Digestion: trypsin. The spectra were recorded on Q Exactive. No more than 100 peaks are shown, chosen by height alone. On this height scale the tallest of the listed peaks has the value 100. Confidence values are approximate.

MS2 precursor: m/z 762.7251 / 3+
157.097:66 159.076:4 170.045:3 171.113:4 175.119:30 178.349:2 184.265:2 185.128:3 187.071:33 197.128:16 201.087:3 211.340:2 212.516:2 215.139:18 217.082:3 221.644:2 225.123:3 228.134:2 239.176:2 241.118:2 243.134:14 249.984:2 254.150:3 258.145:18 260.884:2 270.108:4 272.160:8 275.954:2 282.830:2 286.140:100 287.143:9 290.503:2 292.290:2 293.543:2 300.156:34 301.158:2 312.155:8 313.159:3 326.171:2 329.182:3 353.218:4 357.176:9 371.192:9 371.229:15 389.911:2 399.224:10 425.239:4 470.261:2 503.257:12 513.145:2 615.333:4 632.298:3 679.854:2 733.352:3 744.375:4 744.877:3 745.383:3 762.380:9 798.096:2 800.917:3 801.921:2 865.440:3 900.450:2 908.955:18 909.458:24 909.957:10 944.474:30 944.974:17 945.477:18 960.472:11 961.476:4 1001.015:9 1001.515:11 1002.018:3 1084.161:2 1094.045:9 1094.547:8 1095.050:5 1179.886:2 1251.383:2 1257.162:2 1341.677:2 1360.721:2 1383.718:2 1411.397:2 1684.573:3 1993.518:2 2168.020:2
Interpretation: VGEIASELEELRSQLEQAER
Probability correct: 99%
Modified residues: none
Elemental formula: C95H160N28O37
Theoretical neutral mass: 2285.1499 Da
Precursor mass error: +1.6 ppm
Bonds covered: 14 of 19
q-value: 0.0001
Neutral mass: 2285.153 Da
Residues the ladder does not order: L11-R12, S13-L15, Q17-E19
Marked peaks: 286.140: b3 | 157.097: b2 | 300.156: internal GEI | 187.071: internal GE | 175.119: y1 | 944.474: y16^2 | 909.458: y15^2 iso1 | 945.477: y16^2 iso2 | 908.955: y15^2 | 215.139: internal EI-CO | 258.145: a3 | 944.974: y16^2 iso1 | 371.229: a4 | 243.134: internal EI | 503.257: y4 | 1001.515: y17^2 iso1 | 960.472: y8 | 399.224: b4 | 909.957: y15^2 iso2 | 287.143: b3 iso1 | 371.192: internal QLE | 1001.015: y17^2 | 1094.045: y19^2 | 1094.547: y19^2 iso1 | 272.160: internal IAS | 1095.050: y19^2 iso2 | 615.333: y10^2 | 961.476: y8 iso1 | 159.076: internal AS | 744.375: y12^2 | 744.877: y12^2 iso1 | 329.182: internal SQL | 800.917: y13^2 | 1002.018: y17^2 iso2 | 217.082: internal SE | 225.123: internal EI-H2O | 185.128: internal IA | 865.440: y14^2 | 745.383: y12^2 iso2 | 201.087: internal AE | 254.150: internal IAS-H2O | 632.298: y5 | 679.854: y11^2 | 900.450: y15-NH3^2 | 1341.677: y11-NH3 | 470.261: b5 | 301.158: internal GEI iso1